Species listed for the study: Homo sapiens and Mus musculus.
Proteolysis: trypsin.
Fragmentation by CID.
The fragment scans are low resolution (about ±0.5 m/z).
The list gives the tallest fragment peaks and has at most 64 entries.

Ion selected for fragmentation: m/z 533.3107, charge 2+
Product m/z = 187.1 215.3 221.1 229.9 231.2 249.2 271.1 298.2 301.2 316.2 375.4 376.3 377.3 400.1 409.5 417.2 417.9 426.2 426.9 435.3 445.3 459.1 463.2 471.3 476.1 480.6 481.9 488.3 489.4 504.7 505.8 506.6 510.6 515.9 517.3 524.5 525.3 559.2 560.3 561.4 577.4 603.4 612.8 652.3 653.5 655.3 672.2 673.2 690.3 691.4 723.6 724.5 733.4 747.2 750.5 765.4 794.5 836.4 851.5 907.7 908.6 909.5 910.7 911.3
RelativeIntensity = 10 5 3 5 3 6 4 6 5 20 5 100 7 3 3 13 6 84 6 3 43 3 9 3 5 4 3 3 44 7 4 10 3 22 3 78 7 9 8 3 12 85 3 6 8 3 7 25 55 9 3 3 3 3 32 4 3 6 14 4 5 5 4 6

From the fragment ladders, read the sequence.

A neutral mass of 1064.607 Da follows from the precursor at m/z 533.3107 with charge 2+.

Starting from water plus a proton (19.018), the y series reads from the C-terminus:
y1 376.3: +357.3 = K(+229.16)
y2 489.4: +113.1 = L/I
y3 603.4: +114.0 = N
y4 750.5: +147.1 = F
y5 851.5: +101.0 = T
Going from the last y ion to the whole peptide (MH+): 214.1 = a gap consistent with D + V, or L/I + T

b series, read from the N-terminus, starting from a proton (1.007):
b(n) 316.2: +315.2 = a gap consistent with E + W
b(n) 463.2: +147.0 = F
b(n) 577.4: +114.2 = N
b(n) 690.3: +112.9 = L/I
Final b -> MH+ less water: 357.3 = K(+229.16)

Combined: {214.1}TFNLK[+229.1629]. These steps give only the mass of each gap. Leu and Ile weigh the same, so both are written L.

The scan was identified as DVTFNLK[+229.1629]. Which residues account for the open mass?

214.1 Da is DV, whose residues add up to 214.095.
The whole peptide comes to 1064.607 Da, against 1064.607 measured.

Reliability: 0.99
Interpreted peaks: a2 = 187.1, b3-H2O = 298.2, b3 = 316.2, y1 = 376.3, y1 iso1 = 377.3, y5-H2O++ = 417.2, y5++ = 426.2, b4-H2O = 445.3, b4 = 463.2, y2 = 489.4, precursor-H2O++ = 524.5, b5-H2O = 559.2, b5 = 577.4, y3 = 603.4, b6 = 690.3, b6 iso1 = 691.4, y4-NH3 = 733.4, y4 = 750.5, y5 = 851.5